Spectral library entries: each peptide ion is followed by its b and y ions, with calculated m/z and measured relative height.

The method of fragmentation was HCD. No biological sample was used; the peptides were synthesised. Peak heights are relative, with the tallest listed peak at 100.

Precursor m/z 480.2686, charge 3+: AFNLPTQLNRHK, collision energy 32
147.11=7(y1)  219.11=21(b2)  284.17=4(y2)  333.16=13(b3)
398.23=4(y6++)  446.24=1(b4)  448.76=11(y7++)  497.28=100(y8++)
553.83=19(y9++)  554.32=19(y4)  610.85=24(y10++)  667.40=11(y5)
684.38=5(y11++)  795.46=9(y6)  896.51=10(y7)  993.56=31(y8)

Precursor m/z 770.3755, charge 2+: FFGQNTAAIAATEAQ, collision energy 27
147.08=100(y1)  218.11=80(y2)  295.14=7(b2)  347.16=10(y3)
352.17=3(b3)  448.20=22(y4)  480.22=6(b4)  519.24=15(y5)
590.28=31(y6)  594.27=5(b5)  695.31=4(b6)  703.36=11(y7)
766.35=9(b7)  774.40=4(y8)  837.39=20(b8)  950.47=29(b9)
1021.51=14(b10)  1092.55=10(b11)  1193.59=3(b12)  1322.64=3(b13)

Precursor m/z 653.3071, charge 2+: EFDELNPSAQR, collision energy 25
175.12=3(y1)  277.12=5(b2)  303.18=4(y2)  374.21=4(y3)
392.15=5(b3)  461.25=5(y4)  521.19=8(b4)  558.30=100(y5)
634.27=7(b5)  672.34=57(y6)  748.31=6(b6)  785.43=21(y7)
914.47=8(y8)  1029.50=21(y9)

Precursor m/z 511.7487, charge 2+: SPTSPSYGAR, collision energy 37
175.12=10(y1)  185.09=30(b2)  246.16=1(y2)  286.14=9(b3)
303.18=6(y3)  325.67=18(y6++)  369.18=2(y7++)  373.17=3(b4)
466.24=9(y4)  468.23=4(y9++)  553.27=21(y5)  650.33=100(y6)
737.36=55(y7)  838.41=57(y8)  848.38=4(b9)  935.46=2(y9)

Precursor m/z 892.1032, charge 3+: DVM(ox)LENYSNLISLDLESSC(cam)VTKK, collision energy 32
147.11=9(y1)  215.10=32(b2)  275.21=5(y2)  362.14=100(b3)
376.26=11(y3)  405.21=3(y7++)  475.22=12(b4)  583.79=6(y10++)
604.26=9(b5)  635.35=6(y5)  640.33=4(y11++)  683.85=12(y12++)
722.39=10(y6)  740.39=7(y13++)  809.42=34(y7)  853.95=8(y15++)
881.37=5(b7)  897.47=31(y16++)  938.46=30(y8)  979.00=12(y17++)
1036.02=21(y18++)  1051.55=31(y9)  1100.54=27(y19++)  1157.09=15(y20++)
1166.57=46(y10)  1279.66=20(y11)  1366.69=100(y12)  1479.77=34(y13)
1592.86=7(y14)